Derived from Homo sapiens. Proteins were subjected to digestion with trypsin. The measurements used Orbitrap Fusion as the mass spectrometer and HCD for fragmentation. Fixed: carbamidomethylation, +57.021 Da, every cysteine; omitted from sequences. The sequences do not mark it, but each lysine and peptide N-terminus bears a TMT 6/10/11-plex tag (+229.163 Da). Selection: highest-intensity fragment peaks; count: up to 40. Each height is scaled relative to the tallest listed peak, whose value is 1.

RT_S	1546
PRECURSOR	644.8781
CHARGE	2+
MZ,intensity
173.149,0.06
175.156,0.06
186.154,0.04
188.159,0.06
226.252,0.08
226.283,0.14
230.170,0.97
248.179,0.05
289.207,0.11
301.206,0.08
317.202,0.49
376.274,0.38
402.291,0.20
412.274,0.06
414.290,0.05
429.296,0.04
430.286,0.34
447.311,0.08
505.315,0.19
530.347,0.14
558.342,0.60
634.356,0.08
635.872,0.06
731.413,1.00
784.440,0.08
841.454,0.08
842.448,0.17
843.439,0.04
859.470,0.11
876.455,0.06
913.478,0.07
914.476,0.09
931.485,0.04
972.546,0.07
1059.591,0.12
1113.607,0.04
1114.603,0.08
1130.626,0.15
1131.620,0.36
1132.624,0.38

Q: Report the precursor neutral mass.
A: The calculation (m/z − 1.00728) × 2 returns 1287.742 Da.

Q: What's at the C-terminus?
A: That is lysine (K).

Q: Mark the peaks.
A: 376.274: y1; 505.315: y2; 634.356: y3; 731.413: y4; 859.470: y5; 972.546: y6; 317.202: b1; 430.286: b2; 558.342: b3; 784.440: b5; 913.478: b6; 841.454: y5-18; 842.448: y5-17; 412.274: b2-18; 289.207: a1; 402.291: a2; 530.347: a3; 635.872: p-18^2; 230.170: tag ion

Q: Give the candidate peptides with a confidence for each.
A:
  SIQPEEK - 0.99